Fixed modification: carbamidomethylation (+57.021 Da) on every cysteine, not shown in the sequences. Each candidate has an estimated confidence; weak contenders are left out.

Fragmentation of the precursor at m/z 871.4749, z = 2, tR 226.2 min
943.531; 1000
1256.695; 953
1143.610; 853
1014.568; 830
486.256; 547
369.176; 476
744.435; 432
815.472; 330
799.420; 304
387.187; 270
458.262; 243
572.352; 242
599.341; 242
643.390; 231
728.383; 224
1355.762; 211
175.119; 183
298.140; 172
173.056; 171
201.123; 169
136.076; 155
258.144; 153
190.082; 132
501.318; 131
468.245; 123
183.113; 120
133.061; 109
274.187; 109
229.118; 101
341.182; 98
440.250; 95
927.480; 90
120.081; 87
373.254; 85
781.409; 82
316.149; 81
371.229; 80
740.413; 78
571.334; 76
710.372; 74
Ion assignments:
y1 175.12
y2 274.19
y3 373.25
y4 501.32
y5 572.35
y6 643.39
y7 744.44
y8 815.47
y10 943.53
y11 1014.57
y12 1143.61
y13 1256.70
y14 1355.76
b2 229.12
b3 316.15
b4 387.19
b5 486.26
b6 599.34
b7 728.38
b8 799.42
b10 927.48
b3-H2O 298.14
b4-H2O 369.18
b5-H2O 468.25
b7-H2O 710.37
b8-H2O 781.41
a2 201.12
a5 458.26
internal SAV 258.14
internal LSAV 371.23
Proposed sequence: N[Deamidated]LSAVLEAAGATAAQVVR
Posterior probability: 0.99
Next best: n/a
Molecular formula: C74H128N22O26; Theoretical neutral mass: 1740.9370 Da; Explained intensity: 89%; Backbone bonds with an ion: 15 of 17; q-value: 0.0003; Order not fixed by the main ion series: N1-L2, A9-G10

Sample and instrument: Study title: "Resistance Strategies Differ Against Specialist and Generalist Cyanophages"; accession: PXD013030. Experimental condition: organism: Synechococcus; treatment: cyanophage infection. Enzyme: trypsin. These are HCD spectra acquired on Q Exactive.